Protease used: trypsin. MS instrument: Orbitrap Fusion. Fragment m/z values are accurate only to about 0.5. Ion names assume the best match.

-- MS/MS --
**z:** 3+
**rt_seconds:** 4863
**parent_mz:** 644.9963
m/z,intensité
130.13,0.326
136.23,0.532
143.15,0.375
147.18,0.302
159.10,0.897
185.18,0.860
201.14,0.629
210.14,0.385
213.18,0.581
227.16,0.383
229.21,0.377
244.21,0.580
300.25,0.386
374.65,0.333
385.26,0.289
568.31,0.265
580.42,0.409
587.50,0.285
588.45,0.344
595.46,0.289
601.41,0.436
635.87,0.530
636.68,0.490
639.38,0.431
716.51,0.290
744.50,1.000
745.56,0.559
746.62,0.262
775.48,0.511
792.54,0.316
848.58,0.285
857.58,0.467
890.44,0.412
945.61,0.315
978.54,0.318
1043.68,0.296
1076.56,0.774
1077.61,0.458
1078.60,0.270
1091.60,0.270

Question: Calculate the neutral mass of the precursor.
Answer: It is 1931.967 Da, since (m/z − 1.00728) × 3 gives that value.

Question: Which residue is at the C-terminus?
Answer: Lysine (K).

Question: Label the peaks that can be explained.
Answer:
y1	147.18
imm(W)	159.10
a2	201.14
b2	229.21
y5	588.45
b10++	595.46
b5	601.41
b11-H2O++	635.87
precursor-H2O+++	639.38
y7	744.50
y7 13C	745.56
y8	857.58
b8	890.44
y9	1043.68
b9	1076.56
b9 13C	1077.61

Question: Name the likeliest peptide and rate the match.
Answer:
#1 VEEENM(ox)AAWLVGINTLK 0.99

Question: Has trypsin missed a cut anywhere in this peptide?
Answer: Zero.

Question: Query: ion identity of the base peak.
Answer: Ion y7 is the peak at m/z 744.50: the last 7 residues (VGINTLK), charge 1+.